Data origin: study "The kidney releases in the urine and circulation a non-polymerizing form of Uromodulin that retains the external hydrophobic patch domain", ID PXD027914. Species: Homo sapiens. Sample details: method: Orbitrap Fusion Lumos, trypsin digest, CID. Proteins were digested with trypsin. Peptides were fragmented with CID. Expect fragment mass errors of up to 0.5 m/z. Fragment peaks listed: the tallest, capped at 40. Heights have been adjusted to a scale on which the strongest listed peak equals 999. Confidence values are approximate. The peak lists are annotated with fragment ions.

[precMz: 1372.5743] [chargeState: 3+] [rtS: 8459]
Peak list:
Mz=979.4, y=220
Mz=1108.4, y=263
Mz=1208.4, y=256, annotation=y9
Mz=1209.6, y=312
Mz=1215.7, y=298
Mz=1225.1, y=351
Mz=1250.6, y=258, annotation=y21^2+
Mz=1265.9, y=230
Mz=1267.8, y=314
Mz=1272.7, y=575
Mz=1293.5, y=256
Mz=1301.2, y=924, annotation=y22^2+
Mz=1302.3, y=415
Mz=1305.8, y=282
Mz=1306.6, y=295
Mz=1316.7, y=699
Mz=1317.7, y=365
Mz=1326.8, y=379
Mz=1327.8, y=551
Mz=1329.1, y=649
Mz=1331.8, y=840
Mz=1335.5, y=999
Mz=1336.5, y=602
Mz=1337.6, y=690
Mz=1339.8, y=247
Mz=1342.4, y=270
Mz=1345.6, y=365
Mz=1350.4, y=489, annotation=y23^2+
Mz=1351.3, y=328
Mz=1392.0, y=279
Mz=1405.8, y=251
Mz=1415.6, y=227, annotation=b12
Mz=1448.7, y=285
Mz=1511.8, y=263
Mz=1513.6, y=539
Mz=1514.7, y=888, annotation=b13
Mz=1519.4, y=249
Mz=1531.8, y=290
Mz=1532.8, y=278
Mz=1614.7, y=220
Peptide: C[Carbamidomethyl]DPTEVELDNQ[Deamidated]IVTATQSNIC[Carbamidomethyl]DEDSATETC[Carbamidomethyl]YTYDR isolated at M+1 - speculative or C[Carbamidomethyl]DPTEVELDNQIVTATQSN[Deamidated]IC[Carbamidomethyl]DEDSATETC[Carbamidomethyl]YTYDR isolated at M+1 - speculative
Precursor neutral mass: 4114.701 Da (M+1 peak)